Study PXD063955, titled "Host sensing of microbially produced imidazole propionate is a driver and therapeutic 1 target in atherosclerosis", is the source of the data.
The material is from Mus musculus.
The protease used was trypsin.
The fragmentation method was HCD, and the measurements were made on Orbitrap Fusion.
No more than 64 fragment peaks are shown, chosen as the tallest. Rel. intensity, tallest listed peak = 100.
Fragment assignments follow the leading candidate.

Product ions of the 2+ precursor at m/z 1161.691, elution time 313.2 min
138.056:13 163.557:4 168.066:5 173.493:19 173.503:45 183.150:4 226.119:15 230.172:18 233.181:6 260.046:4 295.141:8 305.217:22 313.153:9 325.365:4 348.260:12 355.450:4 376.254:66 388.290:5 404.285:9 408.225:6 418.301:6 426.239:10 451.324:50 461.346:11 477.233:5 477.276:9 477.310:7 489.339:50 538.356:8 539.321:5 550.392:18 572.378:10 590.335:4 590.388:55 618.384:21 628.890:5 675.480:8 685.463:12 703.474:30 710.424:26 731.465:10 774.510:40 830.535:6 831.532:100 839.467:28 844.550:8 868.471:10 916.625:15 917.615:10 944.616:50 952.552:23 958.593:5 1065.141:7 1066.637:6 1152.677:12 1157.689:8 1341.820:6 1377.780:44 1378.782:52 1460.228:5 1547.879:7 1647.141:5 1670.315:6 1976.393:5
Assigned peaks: 451.324 (y1), 550.392 (y2), 710.424 (y3), 839.467 (y4), 952.552 (y5), 1152.677 (y7), 1377.780 (y9), 1547.879 (y11), 376.254 (b1), 489.339 (b2), 590.388 (b3), 703.474 (b4), 774.510 (b5), 831.532 (b6), 944.616 (b7), 572.378 (b3-18), 685.463 (b4-18), 348.260 (a1), 461.346 (a2), 675.480 (a4), 916.625 (a7), 226.119 (internal-PQ), 295.141 (internal-PQS-18), 313.153 (internal-PQS), 426.239 (internal-IPQS), 539.321 (internal-PQSII), 305.217 (whole tag), 1378.782 (y9 M+1)
Match: (+304.21)-AITIAGIPQSIIEC(+57.02)VK(+304.21) at M+1
Est. probability: 90%
PTMs: a TMTpro tag on the N-terminus, carbamidomethylation on C14 and a TMTpro tag on K16 | Formula: C92[13C]14H183N21[15N]4O29S | Monoisotopic mass: 2320.3685 Da | Share of listed intensity explained: 72% | Precursor neutral mass: 2321.367 Da (M+1 peak) | Order not fixed by the main ion series: P8-Q9, S10-I11
Probably mixed in: (+304.21)-VVDLLNQAALITNDSK(+304.21), 2+, precursor 1161.68. Ions: 538.356 (y2), 618.384 (b3), 731.465 (b4), 844.550 (b5), 868.471 (y5), 958.593 (b6), 1157.689 (b8), 1341.820 (b10)